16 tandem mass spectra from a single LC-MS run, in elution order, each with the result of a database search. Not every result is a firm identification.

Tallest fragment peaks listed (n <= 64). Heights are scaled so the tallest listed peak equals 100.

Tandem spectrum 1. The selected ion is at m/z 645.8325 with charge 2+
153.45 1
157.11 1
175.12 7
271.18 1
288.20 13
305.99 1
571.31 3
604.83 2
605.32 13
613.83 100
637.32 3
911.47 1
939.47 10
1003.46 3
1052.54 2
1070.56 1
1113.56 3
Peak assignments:
ion	m/z
y_1 +R	175.12
y_2 +I	288.20
b_9	1003.46
y_1-H2O	157.11
y_2-NH3	271.18
y_10-CH4SO	1070.56
b_9-CH4SO	939.47
b_10-CH4SO	1052.54
parent-CH4SO 2+	613.83
parent-NH3 2+	637.32
Likeliest peptide: RM[Oxidation]QGLQGSEIR
Est. probability: 60%
Close rivals: none found

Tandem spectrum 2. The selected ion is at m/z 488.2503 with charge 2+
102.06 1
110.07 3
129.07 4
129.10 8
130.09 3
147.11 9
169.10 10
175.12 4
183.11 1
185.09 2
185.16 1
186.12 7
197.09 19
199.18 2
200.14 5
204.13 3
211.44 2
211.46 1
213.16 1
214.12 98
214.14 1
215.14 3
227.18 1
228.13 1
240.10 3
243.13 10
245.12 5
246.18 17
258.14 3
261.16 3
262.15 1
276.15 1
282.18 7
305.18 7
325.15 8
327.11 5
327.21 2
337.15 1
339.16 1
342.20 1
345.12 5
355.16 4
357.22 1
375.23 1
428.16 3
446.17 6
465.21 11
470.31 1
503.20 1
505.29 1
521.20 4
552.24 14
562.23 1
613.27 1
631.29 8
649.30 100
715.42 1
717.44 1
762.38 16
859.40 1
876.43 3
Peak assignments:
ion	m/z
y_1 +K	147.11
y_2 +G	204.13
y_3 +T	305.18
y_4 +C[Carbamidomethyl]	465.21
y_5 +S	552.24
y_6 +P	649.30
y_6 2+	325.15
y_7 +I	762.38
y_8 +N	876.43
b_2 +VN	214.12
b_3 +I	327.21
y_1-H2O	129.10
y_1-NH3	130.09
y_6-H2O	631.29
y_8-NH3	859.40
b_2-NH3	197.09
a_2	186.12
int(PS)	185.09
int(NI-CO)	200.14
int(NI)	228.13
int(PSC[Carbamidomethyl]-H2O)	327.11
int(PSC[Carbamidomethyl])	345.12
int(PSC[Carbamidomethyl]T)	446.17
Likeliest peptide: VNIPSC[Carbamidomethyl]TGK
Est. probability: 99%
Close rivals: none found
Molecular formula: C40H70N12O14S | Calculated monoisotopic mass: 974.4855 Da | Share of listed intensity explained: 75% | Protein: 3-mercaptopyruvate sulfurtransferase (sseA, Q18C56) | Species: Clostridioides difficile

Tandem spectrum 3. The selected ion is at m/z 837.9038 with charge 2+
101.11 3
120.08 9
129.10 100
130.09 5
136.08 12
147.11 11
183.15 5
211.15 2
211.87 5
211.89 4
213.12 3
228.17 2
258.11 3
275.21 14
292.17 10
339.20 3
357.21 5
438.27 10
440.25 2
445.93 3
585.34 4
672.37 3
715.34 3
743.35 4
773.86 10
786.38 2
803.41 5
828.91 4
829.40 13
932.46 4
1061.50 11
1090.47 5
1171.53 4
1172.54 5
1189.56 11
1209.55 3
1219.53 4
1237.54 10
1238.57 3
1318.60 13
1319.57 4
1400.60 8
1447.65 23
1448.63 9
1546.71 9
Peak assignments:
ion	m/z
y_1 +K	147.11
y_2 +K	275.21
y_3 +Y	438.27
y_4 +F	585.34
y_5 +S	672.37
y_6 +M	803.41
y_7 +E	932.46
y_8 +E	1061.50
y_9 +Q	1189.56
y_10 +E	1318.60
y_11 +E	1447.65
y_12 +V	1546.71
y_12 2+	773.86
b_2 +KV	228.17
b_3 +E	357.21
b_6 +EQE	743.35
b_9 +EMS	1090.47
b_10 +F	1237.54
b_11 +Y	1400.60
y_1-H2O	129.10
y_1-NH3	130.09
y_6-NH3	786.38
y_9-NH3	1172.54
b_2-NH3	211.15
b_3-H2O	339.20
b_10-H2O	1219.53
a_1	101.11
a_10	1209.55
parent-H2O 2+	828.91
parent-NH3 2+	829.40
int(EQ)	258.11
int(YK)	292.17
imm. F	120.08
imm. Y	136.08
Likeliest peptide: KVEEQEEMSFYKK
Est. probability: 99%
Close rivals: none found
Molecular formula: C74H115N17O25S | Calculated monoisotopic mass: 1673.7971 Da | Share of listed intensity explained: 88% | Protein: Iron-only hydrogenase,electron-transferring subunit HymB-like (CD630_34060, Q180Q4) | Species: Clostridioides difficile

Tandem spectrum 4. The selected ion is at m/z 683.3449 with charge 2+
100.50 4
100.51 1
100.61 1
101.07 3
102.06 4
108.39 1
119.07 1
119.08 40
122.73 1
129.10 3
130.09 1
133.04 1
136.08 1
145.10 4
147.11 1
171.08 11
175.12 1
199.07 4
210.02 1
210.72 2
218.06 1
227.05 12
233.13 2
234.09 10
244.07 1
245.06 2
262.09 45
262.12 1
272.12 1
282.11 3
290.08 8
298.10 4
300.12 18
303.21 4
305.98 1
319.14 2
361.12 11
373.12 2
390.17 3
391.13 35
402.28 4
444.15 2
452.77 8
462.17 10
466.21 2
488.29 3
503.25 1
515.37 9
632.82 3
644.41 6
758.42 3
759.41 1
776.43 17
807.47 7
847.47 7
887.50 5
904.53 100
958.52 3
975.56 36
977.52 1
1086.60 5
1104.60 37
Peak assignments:
ion	m/z
y_1 +K	147.11
y_2 +R	303.21
y_3 +V	402.28
y_4 +L	515.37
y_5 +E	644.41
y_6 +Y	807.47
y_7 +P	904.53
y_7 2+	452.77
y_8 +A	975.56
y_8 2+	488.29
y_9 +E	1104.60
y_10 2+ +C[Carbamidomethyl]	632.82
b_2 +TC[Carbamidomethyl]	262.09
b_3 +E	391.13
b_4 +A	462.17
y_1-H2O	129.10
y_1-NH3	130.09
y_7-NH3	887.50
y_9-H2O	1086.60
b_2-H2O	244.07
b_3-H2O	373.12
b_4-H2O	444.15
a_2	234.09
int(C[Carbamidomethyl]E)	290.08
int(C[Carbamidomethyl]EA)	361.12
int(PYE)	390.17
int(PYEL)	503.25
int(PYELVR)	758.42
imm. E	102.06
imm. C(cam)	133.04
imm. Y	136.08
Likeliest peptide: TC[Carbamidomethyl]EAPYELVRK
Est. probability: 99%
Close rivals: none found
Molecular formula: C59H96N16O19S | Calculated monoisotopic mass: 1364.6758 Da | Share of listed intensity explained: 71% | Protein: UDP-N-acetylglucosamine 1-carboxyvinyltransferase (murA, Q18CL1) | Species: Clostridioides difficile

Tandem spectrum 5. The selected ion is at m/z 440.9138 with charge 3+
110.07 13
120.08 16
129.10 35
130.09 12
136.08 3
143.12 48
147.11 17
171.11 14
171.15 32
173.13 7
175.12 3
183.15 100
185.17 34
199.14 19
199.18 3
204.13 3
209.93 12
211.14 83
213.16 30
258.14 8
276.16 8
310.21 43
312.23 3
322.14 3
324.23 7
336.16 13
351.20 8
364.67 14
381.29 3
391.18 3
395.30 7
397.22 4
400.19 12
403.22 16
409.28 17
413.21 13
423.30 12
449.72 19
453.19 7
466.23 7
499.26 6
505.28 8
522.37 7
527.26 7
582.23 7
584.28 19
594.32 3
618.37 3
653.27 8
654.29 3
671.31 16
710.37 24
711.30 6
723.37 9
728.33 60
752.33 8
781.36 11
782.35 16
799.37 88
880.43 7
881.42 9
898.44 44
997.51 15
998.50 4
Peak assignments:
ion	m/z
y_1 +K	147.11
y_2 +E	276.16
y_3 +H	413.21
y_4 +N	527.26
y_5 +G	584.28
y_6 +S	671.31
y_6 2+	336.16
y_7 +G	728.33
y_7 2+	364.67
y_8 +A	799.37
y_8 2+	400.19
y_9 +V	898.44
y_9 2+	449.72
y_10 +V	997.51
y_10 2+	499.26
y_12 3+ +PL	403.22
b_2 +LP	211.14
b_3 +L	324.23
b_4 +V	423.30
b_5 +V	522.37
y_1-H2O	129.10
y_1-NH3	130.09
y_2-H2O	258.14
y_6-NH3	654.29
y_7-NH3	711.30
y_8-H2O	781.36
y_8-NH3	782.35
y_8-H2O 2+	391.18
y_9-H2O	880.43
y_9-NH3	881.42
a_2	183.15
a_4	395.30
int(VA-CO)	143.12
int(VA)	171.11
int(VV-CO)	171.15
int(LV-CO)	185.17
int(VV)	199.14
int(LV)	213.16
int(PLV)	310.21
int(LVV)	312.23
int(PLVV)	409.28
imm. H	110.07
Likeliest peptide: LPLVVAGSGNHEK
Est. probability: 99%
Close rivals: none found
Molecular formula: C58H97N17O18 | Calculated monoisotopic mass: 1319.7197 Da | Share of listed intensity explained: 86% | Protein: Bifunctional carbon monoxide dehydrogenase/acetyl-CoA synthase, subunit delta (CD630_07250, Q189S1) | Species: Clostridioides difficile

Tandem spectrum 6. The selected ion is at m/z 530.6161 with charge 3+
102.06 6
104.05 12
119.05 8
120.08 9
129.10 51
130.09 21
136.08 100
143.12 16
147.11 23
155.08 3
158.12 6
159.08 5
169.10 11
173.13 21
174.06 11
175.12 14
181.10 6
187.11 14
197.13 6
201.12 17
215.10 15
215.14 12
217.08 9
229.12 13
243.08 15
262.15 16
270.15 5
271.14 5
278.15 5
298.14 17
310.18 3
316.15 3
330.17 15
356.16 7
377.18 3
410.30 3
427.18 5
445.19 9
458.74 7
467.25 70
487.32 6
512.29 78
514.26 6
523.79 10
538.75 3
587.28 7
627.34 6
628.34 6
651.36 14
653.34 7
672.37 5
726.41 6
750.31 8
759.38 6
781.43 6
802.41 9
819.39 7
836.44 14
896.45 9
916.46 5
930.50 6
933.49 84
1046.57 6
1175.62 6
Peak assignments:
ion	m/z
y_1 +R	175.12
y_5	651.36
y_7 +GQ	836.44
y_8 +P	933.49
y_8 2+	467.25
y_9 +I	1046.57
y_9 2+	523.79
y_10 +E	1175.62
b_2 +VD	215.10
b_3 +T	316.15
y_8-NH3	916.46
y_8-NH3 2+	458.74
b_3-H2O	298.14
a_2	187.11
int(PG)	155.08
int(TV-CO)	173.13
int(TV)	201.12
int(DT)	217.08
int(VE)	229.12
int(TVE)	330.17
int(DTVE)	445.19
imm. E	102.06
imm. Y	136.08
Likeliest peptide: VDTVEIPGQGYQKR
Est. probability: 99%
Close rivals: none found
Molecular formula: C69H112N20O23 | Calculated monoisotopic mass: 1588.8209 Da | Share of listed intensity explained: 51% | Protein: Hydrolase, NUDIX family (nudF, Q18B82) | Species: Clostridioides difficile

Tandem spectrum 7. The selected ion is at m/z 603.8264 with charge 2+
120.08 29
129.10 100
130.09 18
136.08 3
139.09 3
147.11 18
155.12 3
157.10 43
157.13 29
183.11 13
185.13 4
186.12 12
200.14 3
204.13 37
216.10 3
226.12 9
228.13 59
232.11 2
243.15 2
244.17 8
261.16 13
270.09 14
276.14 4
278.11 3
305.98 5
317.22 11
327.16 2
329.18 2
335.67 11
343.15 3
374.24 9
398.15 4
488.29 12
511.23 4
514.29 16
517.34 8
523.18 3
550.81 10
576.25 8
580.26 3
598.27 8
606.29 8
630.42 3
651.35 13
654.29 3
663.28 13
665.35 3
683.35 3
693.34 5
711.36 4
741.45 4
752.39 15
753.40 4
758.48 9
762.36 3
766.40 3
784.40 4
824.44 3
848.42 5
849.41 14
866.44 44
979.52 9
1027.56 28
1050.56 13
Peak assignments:
ion	m/z
y_1 +K	147.11
y_2 +N	261.16
y_3 +L	374.24
y_4 +N	488.29
y_5 +Y	651.35
y_6 +T	752.39
y_7 +N	866.44
y_8 +I	979.52
y_9 +A	1050.56
b_2 +GV	157.10
b_3 +A	228.13
y_1-NH3	130.09
y_2-H2O	243.15
y_7-H2O	848.42
y_7-NH3	849.41
b_2-H2O	139.09
a_2	129.10
a_3	200.14
int(AI-CO)	157.13
int(AI)	185.13
int(NT)	216.10
int(YN)	278.11
int(INT)	329.18
imm. Y	136.08
Likeliest peptide: GVAINTYNLNK
Est. probability: 99%
Close rivals: none found
Molecular formula: C53H87N15O17 | Calculated monoisotopic mass: 1205.6404 Da | Share of listed intensity explained: 57% | Protein: Peptidase, M1 family (CD630_36520, Q181Q6) | Species: Clostridioides difficile

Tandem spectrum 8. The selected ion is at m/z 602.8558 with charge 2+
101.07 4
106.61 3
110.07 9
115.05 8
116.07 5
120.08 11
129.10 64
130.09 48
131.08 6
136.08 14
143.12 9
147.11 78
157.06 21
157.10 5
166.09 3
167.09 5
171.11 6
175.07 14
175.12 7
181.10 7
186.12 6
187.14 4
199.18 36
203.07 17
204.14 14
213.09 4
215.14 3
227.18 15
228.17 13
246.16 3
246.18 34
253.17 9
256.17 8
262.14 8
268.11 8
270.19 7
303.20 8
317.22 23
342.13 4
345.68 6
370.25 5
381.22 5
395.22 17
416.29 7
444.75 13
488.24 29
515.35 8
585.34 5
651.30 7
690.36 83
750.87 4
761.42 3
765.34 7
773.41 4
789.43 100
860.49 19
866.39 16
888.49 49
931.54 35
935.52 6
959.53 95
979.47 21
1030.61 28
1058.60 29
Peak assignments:
ion	m/z
y_1 +K	147.11
y_2 +V	246.18
y_3 +A	317.22
y_4 +V	416.29
y_5 +V	515.35
y_9	935.52
b_6	690.36
b_6 2+	345.68
b_7 +V	789.43
b_7 2+	395.22
b_8 +V	888.49
b_8 2+	444.75
b_9 +A	959.53
b_10 +V	1058.60
y_1-H2O	129.10
y_1-NH3	130.09
y_2-H2O	228.17
y_8-H2O	860.49
b_2-NH3	253.17
a_9	931.54
a_10	1030.61
int(VA-CO)	143.12
int(VA)	171.11
imm. F	120.08
Likeliest peptide: LRGTFDVVAVK
Est. probability: 99%
Close rivals: none found
Molecular formula: C55H93N15O15 | Calculated monoisotopic mass: 1203.6976 Da | Share of listed intensity explained: 69% | Protein: Chaperonin GroEL (groEL, Q18CT5) | Species: Clostridioides difficile
Further peaks fit a co-eluting peptide: LIITNYPEDK, 2+, precursor 603.32. Ions: b_2 227.18, y_2 262.14, y_4 488.24, y_5 651.30, y_6 765.34, y_7 866.39, y_8 979.47

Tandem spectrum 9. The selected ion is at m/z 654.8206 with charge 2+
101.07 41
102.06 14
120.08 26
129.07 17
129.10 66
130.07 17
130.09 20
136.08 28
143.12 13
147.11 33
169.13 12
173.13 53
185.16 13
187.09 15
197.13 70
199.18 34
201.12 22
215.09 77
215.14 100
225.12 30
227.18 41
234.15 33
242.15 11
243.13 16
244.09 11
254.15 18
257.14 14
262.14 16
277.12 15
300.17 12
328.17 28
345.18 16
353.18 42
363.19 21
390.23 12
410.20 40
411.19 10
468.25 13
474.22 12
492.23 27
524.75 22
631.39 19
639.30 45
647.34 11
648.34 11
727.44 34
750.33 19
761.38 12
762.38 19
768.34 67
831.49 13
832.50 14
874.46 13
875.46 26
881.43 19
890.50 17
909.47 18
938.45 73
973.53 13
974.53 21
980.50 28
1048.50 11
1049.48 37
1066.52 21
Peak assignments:
ion	m/z
y_1 +K	147.11
y_2 +S	234.15
y_3 +E	363.19
y_4 +E	492.23
y_5 +F	639.30
y_6 +E	768.34
y_7 +I	881.43
y_8 +G	938.45
b_2 +EI	243.13
y_1-H2O	129.10
y_1-NH3	130.09
y_3-H2O	345.18
y_4-H2O	474.22
y_6-H2O	750.33
y_9-H2O	1048.50
y_9-NH3	1049.48
y_9-H2O 2+	524.75
b_2-H2O	225.12
b_3-H2O	353.18
b_4-H2O	410.20
b_4-NH3	411.19
a_1	102.06
a_2	215.14
int(IQ)	242.15
int(EF)	277.12
imm. Q	101.07
imm. F	120.08
Likeliest peptide: EIQGIEFEESK
Est. probability: 99%
Close rivals: none found
Molecular formula: C57H89N13O22 | Calculated monoisotopic mass: 1307.6245 Da | Share of listed intensity explained: 51% | Protein: ABC-type transport system, ATP-binding protein (CD630_14050, Q18BS1) | Species: Clostridioides difficile

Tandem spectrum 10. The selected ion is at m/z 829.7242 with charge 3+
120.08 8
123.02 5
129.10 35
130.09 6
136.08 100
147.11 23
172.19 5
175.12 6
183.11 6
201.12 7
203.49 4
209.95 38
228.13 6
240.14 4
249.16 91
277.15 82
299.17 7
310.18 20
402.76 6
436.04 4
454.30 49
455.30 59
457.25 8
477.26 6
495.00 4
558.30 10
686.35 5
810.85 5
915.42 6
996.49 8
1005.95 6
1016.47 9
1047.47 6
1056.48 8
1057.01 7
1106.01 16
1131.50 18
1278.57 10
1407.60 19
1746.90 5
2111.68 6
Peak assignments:
ion	m/z
y_1 +K	147.11
y_2 +Y	310.18
y_3 +F	457.25
y_4 +T	558.30
y_5 +Q	686.35
y_7 +ND	915.42
y_8 +T	1016.47
y_9 +D	1131.50
y_10 +F	1278.57
y_11 +E	1407.60
y_17 2+	1005.95
y_18 2+ +T	1056.48
y_19 2+ +V	1106.01
b_2 +LY	277.15
b_4 +VT	477.26
y_1-H2O	129.10
y_1-NH3	130.09
y_18-H2O 2+	1047.47
a_2	249.16
int(VT-H2O)	183.11
int(VT)	201.12
imm. F	120.08
imm. Y	136.08
Likeliest peptide: LYVTSTSAKEEFDTNDQTFYK
Est. probability: 99%
Close rivals: none found
Molecular formula: C111H163N25O40 | Calculated monoisotopic mass: 2486.1489 Da | Share of listed intensity explained: 69% | Protein: Polysaccharide deacetylase (CD630_15560, Q18C76) | Species: Clostridioides difficile

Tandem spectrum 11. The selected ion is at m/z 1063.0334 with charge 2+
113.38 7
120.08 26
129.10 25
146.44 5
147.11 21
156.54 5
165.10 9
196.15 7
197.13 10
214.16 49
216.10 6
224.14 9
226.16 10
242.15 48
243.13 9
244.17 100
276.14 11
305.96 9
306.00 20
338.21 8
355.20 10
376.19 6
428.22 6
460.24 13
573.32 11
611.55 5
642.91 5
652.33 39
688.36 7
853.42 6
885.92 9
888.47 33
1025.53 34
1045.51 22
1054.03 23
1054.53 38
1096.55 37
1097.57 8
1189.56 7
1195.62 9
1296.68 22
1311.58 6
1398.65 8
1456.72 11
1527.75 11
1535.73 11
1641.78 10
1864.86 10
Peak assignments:
ion	m/z
y_1 +K	147.11
y_2 +P	244.17
y_4 +SE	460.24
y_5 +I	573.32
y_6 +D	688.36
y_8 +SL	888.47
y_9 +H	1025.53
y_10 +A	1096.55
y_11 +V	1195.62
y_12 +T	1296.68
y_13 +C[Carbamidomethyl]	1456.72
y_14 +A	1527.75
y_15 +N	1641.78
y_16 2+ +E	885.92
b_2 +QI	242.15
y_1-H2O	129.10
y_2-H2O	226.16
y_3-H2O	355.20
b_2-H2O	224.14
b_3-NH3	338.21
b_6-NH3	652.33
b_14-NH3	1535.73
b_17-NH3	1864.86
a_2	214.16
parent-H2O 2+	1054.03
parent-NH3 2+	1054.53
int(IE)	243.13
Likeliest peptide: QIIENAC[Carbamidomethyl]TVAHSLDISEPK
Est. probability: 99%
Close rivals: none found
Molecular formula: C90H149N25O32S | Calculated monoisotopic mass: 2124.0521 Da | Share of listed intensity explained: 76% | Protein: Phosphate butyryltransferase (ptb, Q18CK4) | Species: Clostridioides difficile

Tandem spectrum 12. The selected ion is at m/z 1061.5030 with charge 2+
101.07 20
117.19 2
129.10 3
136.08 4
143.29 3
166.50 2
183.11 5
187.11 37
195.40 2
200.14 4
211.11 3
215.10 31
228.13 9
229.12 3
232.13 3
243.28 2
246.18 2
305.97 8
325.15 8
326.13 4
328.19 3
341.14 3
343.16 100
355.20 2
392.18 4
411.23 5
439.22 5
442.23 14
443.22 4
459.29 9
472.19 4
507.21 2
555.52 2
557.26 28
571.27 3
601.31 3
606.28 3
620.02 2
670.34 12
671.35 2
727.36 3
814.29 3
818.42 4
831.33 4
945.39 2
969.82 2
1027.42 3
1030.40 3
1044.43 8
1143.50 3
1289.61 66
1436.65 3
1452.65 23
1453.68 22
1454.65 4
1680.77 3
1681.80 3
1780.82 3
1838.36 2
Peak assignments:
ion	m/z
y_2 +VK	246.18
y_4 +NV	459.29
y_7 +TEE	818.42
y_11	1289.61
y_14 +DIY	1680.77
b_2 +DV	215.10
b_3 +Q	343.16
b_4 +V	442.23
b_5 +D	557.26
b_6 +I	670.34
y_1-H2O	129.10
b_3-H2O	325.15
b_3-NH3	326.13
a_2	187.11
int(VQ-CO)	200.14
int(VQ)	228.13
int(DI)	229.12
int(VDI)	328.19
int(DIY)	392.18
int(PENM)	472.19
imm. Q	101.07
imm. Y	136.08
Likeliest peptide: DVQVDIYPENMTEENVVK
Est. probability: 99%
Close rivals: none found
Molecular formula: C91H144N22O34S | Calculated monoisotopic mass: 2120.9936 Da | Share of listed intensity explained: 70%

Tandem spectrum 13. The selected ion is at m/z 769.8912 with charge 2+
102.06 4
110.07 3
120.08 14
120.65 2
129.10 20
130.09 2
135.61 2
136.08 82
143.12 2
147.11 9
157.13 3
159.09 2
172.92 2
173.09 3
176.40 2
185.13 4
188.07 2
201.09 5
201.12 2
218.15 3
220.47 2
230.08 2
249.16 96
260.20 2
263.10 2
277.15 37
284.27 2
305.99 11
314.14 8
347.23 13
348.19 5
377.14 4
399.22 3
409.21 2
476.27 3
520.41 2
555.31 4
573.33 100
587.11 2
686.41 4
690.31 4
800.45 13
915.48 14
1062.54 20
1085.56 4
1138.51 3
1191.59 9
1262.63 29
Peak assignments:
ion	m/z
y_1 +K	147.11
y_2 +L	260.20
y_3 +S	347.23
y_4 +E	476.27
y_5 +P	573.33
y_6 +I	686.41
y_7 +N	800.45
y_8 +D	915.48
y_9 +F	1062.54
y_10 +E	1191.59
y_11 +A	1262.63
b_2 +YI	277.15
b_3 +A	348.19
y_1-H2O	129.10
y_1-NH3	130.09
y_5-H2O	555.31
a_2	249.16
int(IA-CO)	157.13
int(AE-CO)	173.09
int(IA)	185.13
int(AE)	201.09
int(SL)	201.12
int(DN)	230.08
int(FD)	263.10
int(PES)	314.14
int(FDN)	377.14
imm. E	102.06
imm. F	120.08
imm. Y	136.08
Likeliest peptide: YIAEFDNIPESLK
Est. probability: 99%
Close rivals: none found
Molecular formula: C71H107N15O23 | Calculated monoisotopic mass: 1537.7664 Da | Share of listed intensity explained: 90% | Protein: Conjugative transposon protein Tn1549-like, CTn5-Orf2 (CD630_18460, Q187F5) | Species: Clostridioides difficile

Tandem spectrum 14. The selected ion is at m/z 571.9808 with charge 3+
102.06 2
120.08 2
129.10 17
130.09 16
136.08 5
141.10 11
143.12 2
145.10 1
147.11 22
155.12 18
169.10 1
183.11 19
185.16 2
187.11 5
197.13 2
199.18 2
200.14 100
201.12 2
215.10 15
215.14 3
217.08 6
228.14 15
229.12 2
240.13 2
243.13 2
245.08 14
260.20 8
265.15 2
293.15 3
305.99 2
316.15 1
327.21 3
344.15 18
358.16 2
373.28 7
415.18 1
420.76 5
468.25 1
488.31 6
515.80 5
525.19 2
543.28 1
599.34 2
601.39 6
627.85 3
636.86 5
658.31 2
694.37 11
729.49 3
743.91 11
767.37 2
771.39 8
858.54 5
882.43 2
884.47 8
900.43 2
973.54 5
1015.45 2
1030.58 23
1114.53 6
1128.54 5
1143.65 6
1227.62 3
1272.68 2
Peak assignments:
ion	m/z
y_1 +K	147.11
y_2 +I	260.20
y_3 +I	373.28
y_4 +D	488.31
y_5 +I	601.39
y_6 +K	729.49
y_7 +E	858.54
y_9 +GD	1030.58
y_9 2+	515.80
y_10 +L	1143.65
y_11 2+ +E	636.86
y_12 2+ +D	694.37
y_13 2+ +V	743.91
b_2 +NI	228.14
b_3 +V	327.21
y_1-H2O	129.10
y_1-NH3	130.09
y_7-H2O 2+	420.76
y_11-H2O 2+	627.85
a_2	200.14
int(VD-CO)	187.11
int(ID-CO)	201.12
int(VD)	215.10
int(EL-CO)	215.14
int(DE-CO)	217.08
int(ID)	229.12
int(EL)	243.13
int(DE)	245.08
int(VDE)	344.15
int(DEL)	358.16
int(DELG)	415.18
imm. E	102.06
Likeliest peptide: NIVDELGDEKIDIIK
Est. probability: 99%
Close rivals: none found
Molecular formula: C75H128N18O27 | Calculated monoisotopic mass: 1712.9196 Da | Share of listed intensity explained: 73% | Protein: Transcription termination/antitermination protein NusA (nusA, Q18BH2) | Species: Clostridioides difficile

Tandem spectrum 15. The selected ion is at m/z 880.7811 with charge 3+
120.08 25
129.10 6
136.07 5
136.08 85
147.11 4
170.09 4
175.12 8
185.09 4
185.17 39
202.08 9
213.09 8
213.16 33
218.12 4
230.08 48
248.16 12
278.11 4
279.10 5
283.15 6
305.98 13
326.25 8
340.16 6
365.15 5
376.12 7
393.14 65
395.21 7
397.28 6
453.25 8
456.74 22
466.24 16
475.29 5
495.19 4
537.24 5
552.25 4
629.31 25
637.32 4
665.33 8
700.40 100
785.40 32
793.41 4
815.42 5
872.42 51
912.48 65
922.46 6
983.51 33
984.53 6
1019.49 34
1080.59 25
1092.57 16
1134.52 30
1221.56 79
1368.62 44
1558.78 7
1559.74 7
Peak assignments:
ion	m/z
y_1 +K	147.11
y_2 +T	248.16
y_4 +NI	475.29
y_6 +PQ	700.40
y_7 +D	815.42
y_8 +P	912.48
y_8 2+	456.74
y_9 +A	983.51
b_2 +VI	213.16
b_3 +I	326.25
b_4 +A	397.28
b_11	1080.59
b_20 2+	1019.49
y_1-H2O	129.10
a_2	185.17
int(PD-CO)	185.09
int(PD)	213.09
int(PQN)	340.16
int(PQNI)	453.25
int(PDPQNI)	665.33
imm. F	120.08
imm. Y	136.08
Likeliest peptide: VIIAFAGDHGVYEEGVAPDPQNITK
Est. probability: 99%
Close rivals: none found
Molecular formula: C119H182N30O38 | Calculated monoisotopic mass: 2639.3231 Da | Share of listed intensity explained: 50% | Protein: Nicotinate-nucleotide--dimethylbenzimidazole phosphoribosyltransferase (cobT, Q180T6) | Species: Clostridioides difficile

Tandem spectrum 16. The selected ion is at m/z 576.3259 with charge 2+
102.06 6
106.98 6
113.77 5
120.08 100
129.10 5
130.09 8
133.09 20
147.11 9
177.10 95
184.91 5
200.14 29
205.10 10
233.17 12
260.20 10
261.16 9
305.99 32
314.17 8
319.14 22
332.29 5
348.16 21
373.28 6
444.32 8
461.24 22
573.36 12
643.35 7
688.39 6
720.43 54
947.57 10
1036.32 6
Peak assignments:
ion	m/z
y_1 +K	147.11
y_2 +I	260.20
y_3 +L	373.28
y_4 +A	444.32
y_5 +E	573.36
y_6 +F	720.43
y_8 +NI	947.57
b_2 +GF	205.10
b_3 +N	319.14
y_1-H2O	129.10
y_1-NH3	130.09
a_2	177.10
int(IF-CO)	233.17
int(IF)	261.16
int(EAL)	314.17
int(FEA)	348.16
int(IFEA)	461.24
imm. E	102.06
imm. F	120.08
Likeliest peptide: GFNIFEALIK
Est. probability: 99%
Close rivals: none found
Molecular formula: C56H86N12O14 | Calculated monoisotopic mass: 1150.6386 Da | Share of listed intensity explained: 78% | Protein: Single-stranded-DNA-specific exonuclease RecJ (recJ, Q183I1) | Species: Clostridioides difficile

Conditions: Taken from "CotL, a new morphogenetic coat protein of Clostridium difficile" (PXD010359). In terms of species, the sample is from Clostridioides difficile 630. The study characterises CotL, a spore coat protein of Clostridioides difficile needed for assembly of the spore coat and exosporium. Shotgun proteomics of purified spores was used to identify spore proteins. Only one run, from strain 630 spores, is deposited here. Digested with trypsin. The mass spectrometer used was Q Exactive HF, with HCD as the fragmentation method.